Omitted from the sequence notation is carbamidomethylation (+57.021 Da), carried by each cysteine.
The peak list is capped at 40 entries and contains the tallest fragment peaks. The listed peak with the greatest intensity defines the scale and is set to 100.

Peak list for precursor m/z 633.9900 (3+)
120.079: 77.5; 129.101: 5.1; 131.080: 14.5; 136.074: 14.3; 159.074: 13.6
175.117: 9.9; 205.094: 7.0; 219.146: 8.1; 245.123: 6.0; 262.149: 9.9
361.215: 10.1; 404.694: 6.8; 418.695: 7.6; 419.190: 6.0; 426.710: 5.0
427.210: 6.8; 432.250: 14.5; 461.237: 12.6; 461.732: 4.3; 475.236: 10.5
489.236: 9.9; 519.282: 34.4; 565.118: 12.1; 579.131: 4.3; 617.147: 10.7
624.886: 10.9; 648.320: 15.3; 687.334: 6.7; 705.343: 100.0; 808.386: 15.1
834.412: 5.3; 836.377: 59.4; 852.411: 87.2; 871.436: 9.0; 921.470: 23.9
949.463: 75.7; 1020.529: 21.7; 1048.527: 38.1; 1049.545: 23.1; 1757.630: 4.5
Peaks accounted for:
y(1) +R: 175.117
y(2) +S: 262.149
y(3) +V: 361.215
y(4) +A: 432.250
y(5) +S: 519.282
y(6) +E: 648.320
y(7) +G: 705.343
y(8) +F: 852.411
y(8)^2+: 426.710
y(16)^2+: 871.436
b(2) +SA: 159.074
b(5) +SSR: 489.236
b(5)^2+: 245.123
b(8) +PSY: 836.377
b(8)^2+: 418.695
b(9) +I: 949.463
b(9)^2+: 475.236
b(10) +V: 1048.527
y(7)-H2O: 687.334
y(8)-H2O: 834.412
a(2): 131.080
a(8): 808.386
a(9): 921.470
a(10): 1020.529
int FG: 205.094
int PSYI: 461.237
imm F: 120.079
imm Y: 136.074
Match: SASSRPSYIVFGESAVSR (very high, 99%)
Modified residues: none
Formula: C82H130N24O28
Share of listed intensity explained: 87%
Cleavages seen: 12 of 17
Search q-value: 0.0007
Neutral mass: 1898.948 Da
Order not shown by the fragments: S1-A2, S3-R5, P6-Y8

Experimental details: Peptides were generated by digestion with trypsin. MS instrument: Orbitrap Exploris 480 | fragmentation: HCD.